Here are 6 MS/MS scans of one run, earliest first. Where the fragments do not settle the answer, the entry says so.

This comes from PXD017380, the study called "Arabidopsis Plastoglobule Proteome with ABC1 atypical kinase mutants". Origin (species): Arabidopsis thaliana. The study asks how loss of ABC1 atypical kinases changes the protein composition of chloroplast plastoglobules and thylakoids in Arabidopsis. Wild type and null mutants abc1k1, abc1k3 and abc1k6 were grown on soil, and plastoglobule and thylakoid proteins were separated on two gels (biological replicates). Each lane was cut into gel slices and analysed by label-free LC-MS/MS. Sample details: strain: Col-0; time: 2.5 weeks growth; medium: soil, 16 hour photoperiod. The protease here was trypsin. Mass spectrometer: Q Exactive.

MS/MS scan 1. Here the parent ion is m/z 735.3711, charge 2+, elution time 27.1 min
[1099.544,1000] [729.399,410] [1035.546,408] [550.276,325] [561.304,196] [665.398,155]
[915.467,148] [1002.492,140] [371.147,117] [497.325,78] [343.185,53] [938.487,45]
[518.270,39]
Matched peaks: [(550.276, "y11^2+"), (561.304, "y5"), (665.398, "y7-64"), (729.399, "y7"), (915.467, "y9"), (1002.492, "y10"), (1035.546, "y11-64"), (1099.544, "y11")]
Rank 1: GIAEPSGEPAPM(+15.99)GLK - likely / GIAEPSGEPAP(+15.99)MGLK - long shot
The doubt is over which residue is modified.
Precursor neutral mass: 1468.728 Da

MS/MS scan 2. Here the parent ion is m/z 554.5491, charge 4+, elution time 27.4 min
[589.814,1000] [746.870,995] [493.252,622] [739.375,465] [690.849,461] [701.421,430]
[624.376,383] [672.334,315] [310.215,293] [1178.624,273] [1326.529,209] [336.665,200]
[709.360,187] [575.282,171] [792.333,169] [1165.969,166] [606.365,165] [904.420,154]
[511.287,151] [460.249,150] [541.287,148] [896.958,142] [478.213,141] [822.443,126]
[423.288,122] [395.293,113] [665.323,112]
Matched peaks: [(310.215, "b3"), (511.287, "int. PVISN"), (541.287, "y9^2+"), (589.814, "y10^2+"), (606.365, "b6-18"), (624.376, "b6"), (701.421, "y6"), (746.870, "y13^2+"), (896.958, "y16^2+"), (1178.624, "y10")]
Rank 1: IPVISNVDAQPH(+57.02)ADPDTIKK - long shot
Precursor neutral mass: 2214.167 Da

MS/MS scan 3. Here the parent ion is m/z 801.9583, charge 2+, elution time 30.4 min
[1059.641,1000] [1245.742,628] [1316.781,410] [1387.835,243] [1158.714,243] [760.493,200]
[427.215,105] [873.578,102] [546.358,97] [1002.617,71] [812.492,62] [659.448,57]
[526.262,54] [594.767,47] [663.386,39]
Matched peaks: [(526.262, "b6-18"), (546.358, "y4"), (659.448, "y5"), (760.493, "y6"), (873.578, "y7"), (1002.617, "y8"), (1059.641, "y9"), (1158.714, "y10"), (1245.742, "y11"), (1316.781, "y12"), (1387.835, "y13")]
Rank 1: NTAASVGEITLK(+57.02)ITK - likely / NTAASVGEITLKITK(+57.02) - long shot
The doubt is over which residue is modified.
Precursor neutral mass: 1601.902 Da

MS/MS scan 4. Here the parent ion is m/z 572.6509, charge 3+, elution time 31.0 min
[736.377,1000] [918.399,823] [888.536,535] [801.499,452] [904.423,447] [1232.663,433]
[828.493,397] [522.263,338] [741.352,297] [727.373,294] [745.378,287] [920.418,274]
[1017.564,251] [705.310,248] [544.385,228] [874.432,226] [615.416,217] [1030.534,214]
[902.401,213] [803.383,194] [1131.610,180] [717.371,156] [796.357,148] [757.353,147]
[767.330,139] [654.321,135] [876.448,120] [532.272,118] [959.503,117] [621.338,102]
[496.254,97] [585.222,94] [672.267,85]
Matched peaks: [(544.385, "y4"), (615.416, "y5"), (727.373, "b12-17^2+"), (736.377, "y12-18^2+"), (745.378, "y12^2+"), (801.499, "y6"), (888.536, "y7"), (1017.564, "y8"), (1131.610, "y9"), (1232.663, "y10")]
Rank 1: IIQETNESWAK(+57.02)LVK - likely / IIQETNESWAKLVK(+57.02) - long shot
The doubt is over which residue is modified.
Precursor neutral mass: 1714.931 Da

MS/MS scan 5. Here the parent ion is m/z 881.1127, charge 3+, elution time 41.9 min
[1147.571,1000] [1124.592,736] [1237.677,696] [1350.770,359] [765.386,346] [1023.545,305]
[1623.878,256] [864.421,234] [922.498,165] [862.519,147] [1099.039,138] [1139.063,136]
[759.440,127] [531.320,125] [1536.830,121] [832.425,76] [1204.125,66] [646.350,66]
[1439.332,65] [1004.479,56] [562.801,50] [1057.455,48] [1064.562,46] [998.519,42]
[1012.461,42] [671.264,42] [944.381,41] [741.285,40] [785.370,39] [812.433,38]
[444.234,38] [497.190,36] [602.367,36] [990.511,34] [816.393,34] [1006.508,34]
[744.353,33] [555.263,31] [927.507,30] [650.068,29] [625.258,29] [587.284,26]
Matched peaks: [(531.320, "y4"), (562.801, "y9^2+"), (646.350, "y5"), (671.264, "int. PS(+27.99)DNTQ"), (759.440, "y6"), (765.386, "y19^3+"), (812.433, "y13^2+"), (922.498, "y7"), (1006.508, "y8-17"), (1023.545, "y8"), (1099.039, "y18^2+"), (1124.592, "y9"), (1139.063, "y19-17^2+"), (1147.571, "y19^2+"), (1204.125, "y20^2+"), (1237.677, "y10"), (1350.770, "y11"), (1536.830, "y12"), (1623.878, "y13")]
Rank 1: FSLPS(+27.99)DNTQSWLLTTYLDKDLR - toss-up / FSLPSDNT(+27.99)QSWLLTTYLDKDLR - long shot
The doubt is over which residue is modified.
Precursor neutral mass: 2640.316 Da

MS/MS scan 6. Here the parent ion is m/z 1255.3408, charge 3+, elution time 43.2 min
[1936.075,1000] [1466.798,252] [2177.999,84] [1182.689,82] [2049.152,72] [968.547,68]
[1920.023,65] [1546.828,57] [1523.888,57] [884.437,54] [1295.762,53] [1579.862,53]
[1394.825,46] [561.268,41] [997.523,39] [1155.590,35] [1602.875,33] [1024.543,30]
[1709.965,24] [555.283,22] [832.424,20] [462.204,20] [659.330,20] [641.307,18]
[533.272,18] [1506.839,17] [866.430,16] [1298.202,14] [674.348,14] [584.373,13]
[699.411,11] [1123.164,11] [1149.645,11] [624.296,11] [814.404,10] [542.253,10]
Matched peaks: [(462.204, "b4"), (533.272, "a5"), (561.268, "b5"), (584.373, "y5"), (674.348, "b6"), (699.411, "y6"), (814.404, "b8-18"), (832.424, "b8"), (968.547, "y17^2+"), (1182.689, "y10"), (1295.762, "y11"), (1394.825, "y12"), (1466.798, "y26^2+"), (1506.839, "y13-17"), (1523.888, "y13"), (1709.965, "y15"), (1936.075, "y17"), (2049.152, "y18")]
Rank 1: FEQGVIGTPQLTDSIEIPESVEVLGQK(+57.02)IDLNPIK - long shot
Precursor neutral mass: 3763.001 Da